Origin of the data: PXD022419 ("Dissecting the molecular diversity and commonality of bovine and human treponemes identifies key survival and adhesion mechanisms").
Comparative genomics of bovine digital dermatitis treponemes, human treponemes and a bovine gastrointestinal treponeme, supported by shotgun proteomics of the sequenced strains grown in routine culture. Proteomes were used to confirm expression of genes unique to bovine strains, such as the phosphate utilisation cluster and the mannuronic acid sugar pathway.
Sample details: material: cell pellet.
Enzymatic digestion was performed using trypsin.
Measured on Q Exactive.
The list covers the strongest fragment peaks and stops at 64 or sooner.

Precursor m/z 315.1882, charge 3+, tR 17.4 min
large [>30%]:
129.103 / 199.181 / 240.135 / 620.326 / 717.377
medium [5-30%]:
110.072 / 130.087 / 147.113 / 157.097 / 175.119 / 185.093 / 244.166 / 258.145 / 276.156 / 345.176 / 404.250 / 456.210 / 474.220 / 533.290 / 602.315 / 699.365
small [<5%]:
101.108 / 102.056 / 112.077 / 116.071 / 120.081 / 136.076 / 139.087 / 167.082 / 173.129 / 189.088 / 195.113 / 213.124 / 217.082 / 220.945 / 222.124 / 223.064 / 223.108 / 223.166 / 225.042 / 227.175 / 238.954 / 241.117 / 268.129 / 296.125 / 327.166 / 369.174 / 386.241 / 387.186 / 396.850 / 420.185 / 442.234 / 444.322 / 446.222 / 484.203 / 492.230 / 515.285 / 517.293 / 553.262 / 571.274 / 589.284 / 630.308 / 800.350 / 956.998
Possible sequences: {"LLPSEKEK": "99%"}
Modified residues: none | Theoretical neutral mass: 942.5386 Da | Precursor mass error: +4.4 ppm | Share of listed intensity explained: 77% | Bond coverage: 6 of 7 | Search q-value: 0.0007 | From protein: OmpA-like domain-containing protein (HMPREF9195_01671, A0AA87NRK1) | Location: 337-344 | Measured neutral mass: 942.543 Da | Order not fixed by the main ion series: none
Labelled peaks: Imm-K = 101.108; Imm-E = 102.056; y1-H2O = 129.103; y1-NH3 = 130.087; y1 = 147.113; internal-PS-CO = 157.097; internal-PS-H2O = 167.082; internal-PS = 185.093; internal-SE-CO = 189.088; a2 = 199.181; internal-SE = 217.082; b2 = 227.175; y2-H2O = 258.145; y2 = 276.156; internal-SEK-H2O = 327.166; internal-SEK = 345.176; internal-EKE-H2O = 369.174; y3-H2O = 386.241; internal-EKE = 387.186; y3 = 404.250; internal-SEKE = 474.220; y4-H2O = 515.285; y4 = 533.290; internal-PSEKE = 571.274; y5-H2O = 602.315; y5 = 620.326; y6-H2O = 699.365; y6 = 717.377